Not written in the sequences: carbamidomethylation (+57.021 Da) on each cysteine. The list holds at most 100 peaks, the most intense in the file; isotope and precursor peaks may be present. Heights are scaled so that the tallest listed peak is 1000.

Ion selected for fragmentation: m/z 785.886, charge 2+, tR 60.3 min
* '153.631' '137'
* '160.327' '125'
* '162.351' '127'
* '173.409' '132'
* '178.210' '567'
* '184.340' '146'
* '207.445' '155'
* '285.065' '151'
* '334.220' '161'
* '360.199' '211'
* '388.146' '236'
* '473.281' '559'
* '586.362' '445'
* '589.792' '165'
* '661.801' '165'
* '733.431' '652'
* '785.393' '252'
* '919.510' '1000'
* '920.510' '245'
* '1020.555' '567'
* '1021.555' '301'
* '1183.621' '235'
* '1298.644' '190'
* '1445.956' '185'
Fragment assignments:
mz,ion
360.199,y3
388.146,b4
473.281,y4
586.362,y5
733.431,y6
919.510,y7
920.510,y7 M+1
1020.555,y8
1021.555,y8 M+1
1183.621,y9
1298.644,y10
Proposed sequence: SGQDYTWFILNAR
Confidence: very high, 99%
Mods: none
Matched intensity: 65%
Backbone bonds with an ion: 8 of 12
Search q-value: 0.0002
Taxon: Mycolicibacterium smegmatis
Neutral mass: 1569.757 Da

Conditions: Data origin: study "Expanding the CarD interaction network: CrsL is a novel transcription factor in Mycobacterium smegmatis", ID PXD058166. Sample from Mycolicibacterium smegmatis. Sample conditions: material: cells; genotype: wild type (untagged); time: stationary phase (24 h); medium: Middlebrook 7H9 with 0.2% glycerol and 0.05% Tween 80; extract: anti-FLAG immunoprecipitation eluate. Digested with trypsin. Spectra were acquired by HCD fragmentation; the instrument was Orbitrap Fusion Lumos.